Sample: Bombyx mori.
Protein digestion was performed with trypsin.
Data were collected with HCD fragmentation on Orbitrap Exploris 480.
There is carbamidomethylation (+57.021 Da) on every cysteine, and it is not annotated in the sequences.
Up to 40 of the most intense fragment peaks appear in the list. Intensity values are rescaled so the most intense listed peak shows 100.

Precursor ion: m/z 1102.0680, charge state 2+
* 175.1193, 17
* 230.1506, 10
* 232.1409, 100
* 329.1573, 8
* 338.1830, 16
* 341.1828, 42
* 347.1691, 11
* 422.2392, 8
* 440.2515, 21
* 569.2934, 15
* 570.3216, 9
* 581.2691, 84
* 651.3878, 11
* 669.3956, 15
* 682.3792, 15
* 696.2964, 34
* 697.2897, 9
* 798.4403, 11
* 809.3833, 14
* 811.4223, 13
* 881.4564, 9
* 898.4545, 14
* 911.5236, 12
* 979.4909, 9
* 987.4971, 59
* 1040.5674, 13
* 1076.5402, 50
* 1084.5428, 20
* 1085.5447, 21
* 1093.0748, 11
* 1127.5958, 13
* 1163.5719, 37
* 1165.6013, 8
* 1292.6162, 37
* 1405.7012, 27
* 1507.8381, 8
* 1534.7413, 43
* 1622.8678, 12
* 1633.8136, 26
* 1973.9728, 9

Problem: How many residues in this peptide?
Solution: The peptide has 20 residues.

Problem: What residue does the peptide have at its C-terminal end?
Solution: Arginine (R)

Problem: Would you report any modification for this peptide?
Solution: Yes. Reportable: deamidation on N15.

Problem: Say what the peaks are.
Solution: y1+ 175.12 | b2+ 230.15 | y2+ 338.18 | int(KPD) 341.18 | int(PDKV) 440.25 | int(PDKVE) 569.29 | b5+ 570.32 | y5+ 581.27 | b6-H2O+ 651.39 | b6+ 669.40 | int(PDKVEI) 682.38 | y6+ 696.30 | b7+ 798.44 | y7+ 809.38 | y16++ 881.46 | b8+ 911.52 | y9+ 979.49 | y18++ 987.50 | b9+ 1040.57 | y10+ 1076.54 | b10+ 1127.60 | y11+ 1163.57 | y12+ 1292.62 | y13+ 1405.70 | b14+ 1507.84 | y14+ 1534.74 | b15+ 1622.87 | y15+ 1633.81 | y18+ 1973.97

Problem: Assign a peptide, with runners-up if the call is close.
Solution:
1. TKPDKVEIESPGILN[Deamidated]GGEYR [high]

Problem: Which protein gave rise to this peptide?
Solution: Farnesoic acid O-methyl transferase domain-containing protein (A0A8R2ALF6), residues 69 to 88 (shared; other genes: 1).

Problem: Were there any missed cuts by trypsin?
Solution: The number of missed sites is 1: after K5.